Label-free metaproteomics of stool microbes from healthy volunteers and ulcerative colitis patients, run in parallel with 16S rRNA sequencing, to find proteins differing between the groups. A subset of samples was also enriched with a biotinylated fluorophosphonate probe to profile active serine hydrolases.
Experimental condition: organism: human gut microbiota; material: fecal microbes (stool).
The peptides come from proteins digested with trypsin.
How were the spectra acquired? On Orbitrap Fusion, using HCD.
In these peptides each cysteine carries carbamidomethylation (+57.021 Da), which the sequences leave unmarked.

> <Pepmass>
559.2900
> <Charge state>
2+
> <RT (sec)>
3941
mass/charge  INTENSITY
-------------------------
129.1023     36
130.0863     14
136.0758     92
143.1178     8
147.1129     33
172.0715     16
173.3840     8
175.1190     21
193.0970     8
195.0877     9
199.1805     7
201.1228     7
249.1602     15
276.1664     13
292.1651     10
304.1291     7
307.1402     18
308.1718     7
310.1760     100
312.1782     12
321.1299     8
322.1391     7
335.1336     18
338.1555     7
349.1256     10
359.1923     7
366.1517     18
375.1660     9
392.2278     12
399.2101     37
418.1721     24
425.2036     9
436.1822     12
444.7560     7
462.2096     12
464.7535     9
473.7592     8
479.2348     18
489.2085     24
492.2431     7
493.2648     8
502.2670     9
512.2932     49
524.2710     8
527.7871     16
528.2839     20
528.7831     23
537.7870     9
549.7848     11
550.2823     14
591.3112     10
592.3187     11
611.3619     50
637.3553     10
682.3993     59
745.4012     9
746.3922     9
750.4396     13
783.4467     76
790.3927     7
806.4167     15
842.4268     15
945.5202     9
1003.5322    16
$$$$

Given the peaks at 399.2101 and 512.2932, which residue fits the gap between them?
Observed difference: 113.0831. Matching residue: leucine or isoleucine (L/I). Residue mass: 113.0841.

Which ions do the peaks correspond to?
y1+ 175.1190 | y2+ 312.1782 | y3+ 399.2101 | y4+ 512.2932 | y5+ 611.3619 | y6+ 682.3993 | y7+ 783.4467 | y7++ 392.2278 | y8++ 473.7592 | y9+ 1003.5322 | y9++ 502.2670 | b2+ 172.0715 | b3+ 335.1336 | b4+ 436.1822 | y8-H2O++ 464.7535 | y9-H2O++ 493.2648 | b4-H2O+ 418.1721 | b5-H2O+ 489.2085 | a3+ 307.1402 | p-H2O++ 550.2823 | int IS 201.1228 | int GYT-H2O 304.1291 | int GYT 322.1391 | imm(Y) 136.0758

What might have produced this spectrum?
[+43.0058]-AGYTAVISHR - fairly confident

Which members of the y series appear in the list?
y1, y2, y3, y4, y5, y6, y7, y8 and y9.

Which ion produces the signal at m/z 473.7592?
What appears at m/z 473.7592 is y8++, namely the last 8 residues (YTAVISHR), charge 2+.

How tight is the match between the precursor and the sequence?
The theoretical m/z is 559.2911, which gives an error of -1.9 ppm.